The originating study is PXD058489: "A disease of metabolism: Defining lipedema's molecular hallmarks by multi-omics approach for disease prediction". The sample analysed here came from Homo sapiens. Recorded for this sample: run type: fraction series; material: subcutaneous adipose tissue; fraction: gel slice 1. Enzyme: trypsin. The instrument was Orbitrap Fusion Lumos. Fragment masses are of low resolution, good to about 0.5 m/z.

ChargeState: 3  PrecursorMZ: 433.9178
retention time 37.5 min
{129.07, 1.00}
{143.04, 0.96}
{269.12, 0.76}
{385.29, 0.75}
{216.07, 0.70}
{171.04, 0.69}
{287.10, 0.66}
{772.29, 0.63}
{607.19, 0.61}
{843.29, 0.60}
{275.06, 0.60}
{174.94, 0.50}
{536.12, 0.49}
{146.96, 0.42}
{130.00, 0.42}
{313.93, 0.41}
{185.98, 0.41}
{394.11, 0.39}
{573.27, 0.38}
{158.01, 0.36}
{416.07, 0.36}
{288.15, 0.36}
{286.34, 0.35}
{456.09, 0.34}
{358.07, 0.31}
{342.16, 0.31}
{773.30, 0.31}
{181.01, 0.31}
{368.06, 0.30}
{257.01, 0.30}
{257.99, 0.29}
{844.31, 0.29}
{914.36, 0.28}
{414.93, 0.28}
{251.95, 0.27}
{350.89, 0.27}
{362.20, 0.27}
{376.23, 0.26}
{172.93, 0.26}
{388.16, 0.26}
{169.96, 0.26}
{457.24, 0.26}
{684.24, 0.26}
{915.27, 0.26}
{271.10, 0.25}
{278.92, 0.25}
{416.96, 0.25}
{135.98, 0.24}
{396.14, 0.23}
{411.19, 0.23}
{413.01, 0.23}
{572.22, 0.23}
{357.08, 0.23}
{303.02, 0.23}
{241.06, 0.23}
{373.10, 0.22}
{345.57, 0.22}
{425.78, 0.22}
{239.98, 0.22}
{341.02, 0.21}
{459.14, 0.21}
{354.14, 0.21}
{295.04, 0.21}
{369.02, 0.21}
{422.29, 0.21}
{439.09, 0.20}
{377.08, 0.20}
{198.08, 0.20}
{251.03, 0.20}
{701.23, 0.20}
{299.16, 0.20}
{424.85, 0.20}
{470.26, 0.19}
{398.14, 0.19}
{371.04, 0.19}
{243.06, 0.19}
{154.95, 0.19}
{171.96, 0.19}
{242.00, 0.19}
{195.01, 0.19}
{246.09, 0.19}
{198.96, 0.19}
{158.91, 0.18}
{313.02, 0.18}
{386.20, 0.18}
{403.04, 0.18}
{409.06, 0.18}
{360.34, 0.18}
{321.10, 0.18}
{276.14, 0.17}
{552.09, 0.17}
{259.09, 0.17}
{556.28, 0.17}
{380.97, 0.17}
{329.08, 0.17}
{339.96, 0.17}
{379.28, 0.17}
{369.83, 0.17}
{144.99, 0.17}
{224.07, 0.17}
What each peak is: 143.04 -> a2, 171.04 -> b2, 287.10 -> y5++, 772.29 -> y7, 843.29 -> y8, 275.06 -> y2, 146.96 -> y1, 573.27 -> y5, 773.30 -> y7 isotope, 368.06 -> b4-H2O, 844.31 -> y8 isotope, 914.36 -> y9, 388.16 -> y3, 459.14 -> y4, 422.29 -> y8++, 439.09 -> b5-H2O, 701.23 -> y6
Peptide call: VATNAAAQNAIKK [99%]
Modified residues: none
Molecular formula: C55H98N18O18
Precursor error: +0.7 ppm
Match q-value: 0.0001
From protein: Talin-2 (TLN2, Q9Y4G6)
Protein positions: 902-914
Measured neutral mass: 1298.732 Da
Residues the ladder does not order: V1-A2, T3-N4